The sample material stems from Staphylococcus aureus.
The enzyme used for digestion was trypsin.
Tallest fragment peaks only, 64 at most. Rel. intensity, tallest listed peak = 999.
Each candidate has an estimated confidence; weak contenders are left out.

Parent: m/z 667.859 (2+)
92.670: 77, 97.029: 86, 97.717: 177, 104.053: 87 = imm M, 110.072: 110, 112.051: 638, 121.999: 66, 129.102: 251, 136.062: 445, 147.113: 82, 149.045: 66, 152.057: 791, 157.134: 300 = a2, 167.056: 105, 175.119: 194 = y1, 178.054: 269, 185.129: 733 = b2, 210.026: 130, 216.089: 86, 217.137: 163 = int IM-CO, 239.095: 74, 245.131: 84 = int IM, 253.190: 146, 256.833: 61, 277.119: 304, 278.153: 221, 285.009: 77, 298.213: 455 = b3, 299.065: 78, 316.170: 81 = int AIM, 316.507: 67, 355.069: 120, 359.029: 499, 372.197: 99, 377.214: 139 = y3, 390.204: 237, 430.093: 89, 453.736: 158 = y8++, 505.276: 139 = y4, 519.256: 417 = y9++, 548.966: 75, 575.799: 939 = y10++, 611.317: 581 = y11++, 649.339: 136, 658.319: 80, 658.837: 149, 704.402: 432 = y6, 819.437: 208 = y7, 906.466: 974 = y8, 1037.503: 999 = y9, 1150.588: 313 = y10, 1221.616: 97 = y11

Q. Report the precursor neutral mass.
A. Neutral mass: 1333.703 Da; formula: (m/z − 1.00728) × 2.

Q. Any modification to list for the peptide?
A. None to report.

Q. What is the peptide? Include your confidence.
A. IAIMSDKAQTTR
Reliability: 99%
Other candidates: none close

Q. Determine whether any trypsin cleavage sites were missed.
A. Yes, 1; the enzyme did not cut after K7.

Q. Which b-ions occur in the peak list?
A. b2 and b3.

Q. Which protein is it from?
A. GTPase Era (era, P64084), residues 31 to 42.